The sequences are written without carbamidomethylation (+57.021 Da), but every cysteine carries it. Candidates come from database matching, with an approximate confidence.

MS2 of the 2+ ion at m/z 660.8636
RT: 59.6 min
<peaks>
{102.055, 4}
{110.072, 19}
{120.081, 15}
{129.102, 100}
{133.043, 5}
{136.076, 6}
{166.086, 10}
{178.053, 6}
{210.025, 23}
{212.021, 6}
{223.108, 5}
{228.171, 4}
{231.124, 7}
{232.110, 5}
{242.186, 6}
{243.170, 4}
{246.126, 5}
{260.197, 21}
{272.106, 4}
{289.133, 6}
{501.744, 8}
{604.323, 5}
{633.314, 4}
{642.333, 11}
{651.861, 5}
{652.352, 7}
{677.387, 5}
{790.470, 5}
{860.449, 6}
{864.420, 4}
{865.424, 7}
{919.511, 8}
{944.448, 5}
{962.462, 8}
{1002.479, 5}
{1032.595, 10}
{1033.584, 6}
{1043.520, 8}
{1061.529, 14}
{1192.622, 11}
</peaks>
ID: KCIELSSGSVKL
Posterior probability: 99%
Modifications: only the fixed ones | Elemental formula: C56H101N15O19S | Theoretical neutral mass: 1319.7119 Da | Precursor error: +0.6 ppm | Share of listed intensity explained: 34% | Cleavages seen: 7 of 11 | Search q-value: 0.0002 | Protein match: Sodium/potassium-transporting ATPase subunit alpha-3 (ATP1A3, P13637) | Organism: Homo sapiens | Observed mass: 1319.713 Da | Order not shown by the fragments: S6-S9, K11-L12
Ion assignments: 102.055: E immonium | 133.043: C(cam) immonium | 242.186: y2-18 | 243.170: y2-17 | 260.197: y2 | 272.106: b2-17 | 289.133: b2 | 651.861: precursor-18(2+) | 652.352: precursor-17(2+) | 677.387: y7 | 790.470: y8 | 919.511: y9 | 944.448: b9-18 | 962.462: b9 | 1032.595: y10 | 1043.520: b10-18 | 1061.529: b10 | 1192.622: y11

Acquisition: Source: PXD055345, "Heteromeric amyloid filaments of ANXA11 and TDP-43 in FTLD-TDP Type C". Organism of origin: Homo sapiens. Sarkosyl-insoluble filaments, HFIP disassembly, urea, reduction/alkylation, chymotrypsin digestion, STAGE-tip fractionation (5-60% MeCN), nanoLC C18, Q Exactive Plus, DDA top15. Sample conditions: material: prefrontal cortex, sarkosyl-insoluble filament extract; clinical group: FTLD-TDP type C; extract: sarkosyl-insoluble, chymotrypsin digest; fraction: 3. Enzyme: chymotrypsin. MS/MS on Q Exactive Plus, fragmentation by HCD.